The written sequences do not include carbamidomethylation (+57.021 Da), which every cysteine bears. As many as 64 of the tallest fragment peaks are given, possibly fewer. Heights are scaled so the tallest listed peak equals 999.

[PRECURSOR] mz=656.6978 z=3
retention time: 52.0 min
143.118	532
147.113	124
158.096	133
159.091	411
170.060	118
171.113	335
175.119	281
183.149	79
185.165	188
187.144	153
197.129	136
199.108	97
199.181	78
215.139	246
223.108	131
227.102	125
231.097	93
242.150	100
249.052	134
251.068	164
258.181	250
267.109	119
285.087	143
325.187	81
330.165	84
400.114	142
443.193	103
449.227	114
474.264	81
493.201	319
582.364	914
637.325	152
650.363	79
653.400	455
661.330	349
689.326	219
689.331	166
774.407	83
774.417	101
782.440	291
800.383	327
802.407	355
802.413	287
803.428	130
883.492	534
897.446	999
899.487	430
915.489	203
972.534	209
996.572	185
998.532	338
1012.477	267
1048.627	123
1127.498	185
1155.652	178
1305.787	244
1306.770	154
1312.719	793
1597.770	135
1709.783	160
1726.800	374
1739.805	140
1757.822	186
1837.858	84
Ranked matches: unassigned
Observed mass: 1967.072 Da

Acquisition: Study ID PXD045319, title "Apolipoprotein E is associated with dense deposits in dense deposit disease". Sample source (organism): Homo sapiens. The sample: material: laser-microdissected glomeruli (FFPE kidney biopsy); clinical group: C3 glomerulonephritis. Digestion protease: trypsin.